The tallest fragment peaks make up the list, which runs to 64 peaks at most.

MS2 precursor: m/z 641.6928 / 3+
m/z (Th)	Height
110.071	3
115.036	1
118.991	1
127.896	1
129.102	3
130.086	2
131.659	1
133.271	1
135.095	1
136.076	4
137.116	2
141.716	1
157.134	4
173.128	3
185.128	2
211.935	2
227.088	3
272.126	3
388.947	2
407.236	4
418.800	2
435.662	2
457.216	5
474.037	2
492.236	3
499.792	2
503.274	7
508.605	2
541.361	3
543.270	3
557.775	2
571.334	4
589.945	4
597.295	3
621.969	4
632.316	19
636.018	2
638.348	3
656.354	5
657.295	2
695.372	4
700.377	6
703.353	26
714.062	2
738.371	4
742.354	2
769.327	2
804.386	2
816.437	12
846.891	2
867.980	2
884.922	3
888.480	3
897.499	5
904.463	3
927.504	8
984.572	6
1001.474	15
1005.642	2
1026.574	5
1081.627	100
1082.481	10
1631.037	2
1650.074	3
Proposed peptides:
* GR(+10.01)PLHELNVLQLGMEAK(+8.01) (0.90)
Modified residues: a heavy SILAC label on R2 and a heavy SILAC label on K17; Elemental formula: C71[13C]12H141N19[15N]6O24S; Calculated monoisotopic mass: 1922.0527 Da; Mass error: +2.0 ppm; Matched intensity: 14%; Bonds covered: 7 of 16; Protein match: Intermembrane lipid transfer protein VPS13C (VPS13C, Q709C8); Protein positions: 1446-1462
Assigned peaks: 110.071: imm. H; 137.116: y1-H2O; 407.236: b7++; 543.270: y5; 571.334: b5; 636.018: precursor-NH3+++; 638.348: y6-H2O; 656.354: y6; 700.377: b6; 897.499: y8; 927.504: b8; 1026.574: b9

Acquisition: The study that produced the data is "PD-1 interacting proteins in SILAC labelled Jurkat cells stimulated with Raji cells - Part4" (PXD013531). Source organism: Homo sapiens. The sample: strain: Jurkat T cells with heavy-labelled Raji B cells; material: PD-1-OST affinity-purified complexes from cell lysate; extract: Strep-Tactin affinity purification. Cleavage enzyme: trypsin. What were the spectra measured on? Orbitrap Fusion Lumos. Note that fragments of known charge are reported as if singly charged.